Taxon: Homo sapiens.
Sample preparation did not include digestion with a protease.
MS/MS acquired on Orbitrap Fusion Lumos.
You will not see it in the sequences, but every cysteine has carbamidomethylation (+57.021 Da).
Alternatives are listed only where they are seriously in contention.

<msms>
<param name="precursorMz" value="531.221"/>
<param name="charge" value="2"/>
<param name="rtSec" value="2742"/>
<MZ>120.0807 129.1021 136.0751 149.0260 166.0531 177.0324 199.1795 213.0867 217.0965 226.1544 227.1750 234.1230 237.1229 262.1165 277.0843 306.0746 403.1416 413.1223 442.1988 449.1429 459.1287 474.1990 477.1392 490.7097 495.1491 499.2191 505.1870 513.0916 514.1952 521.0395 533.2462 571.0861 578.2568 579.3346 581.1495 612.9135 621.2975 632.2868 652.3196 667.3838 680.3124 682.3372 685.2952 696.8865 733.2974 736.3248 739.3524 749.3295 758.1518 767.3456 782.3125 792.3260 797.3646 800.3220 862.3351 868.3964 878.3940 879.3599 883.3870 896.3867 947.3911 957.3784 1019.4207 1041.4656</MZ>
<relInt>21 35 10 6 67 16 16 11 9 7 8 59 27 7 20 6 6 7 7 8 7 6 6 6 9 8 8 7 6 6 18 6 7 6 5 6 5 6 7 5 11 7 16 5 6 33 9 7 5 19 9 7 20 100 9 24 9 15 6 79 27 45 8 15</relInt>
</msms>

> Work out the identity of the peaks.
imm(F)	120.0807
y1	166.0531
a2	234.1230
b2	262.1165
y2-H2O	277.0843
y7-CH4SO++	442.1988
y7++	474.1990
precursor-CH4SO++	499.2191
b4	533.2462
y5-CH4SO	621.2975
a5	652.3196
b5	680.3124
y5	685.2952
y6-CH4SO	736.3248
a6	739.3524
b6-H2O	749.3295
b6	767.3456
y6-H2O	782.3125
y6	800.3220
a7	868.3964
b7-NH3	879.3599
y7-CH4SO	883.3870
b7	896.3867
y7	947.3911

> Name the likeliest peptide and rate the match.
NFDRFSEM[Oxidation]
Probability: 99%

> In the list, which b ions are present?
b2, b4, b5, b6 and b7.

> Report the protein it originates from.
Prostaglandin E synthase 3 (PTGES3, Q15185), residues 119 to 126.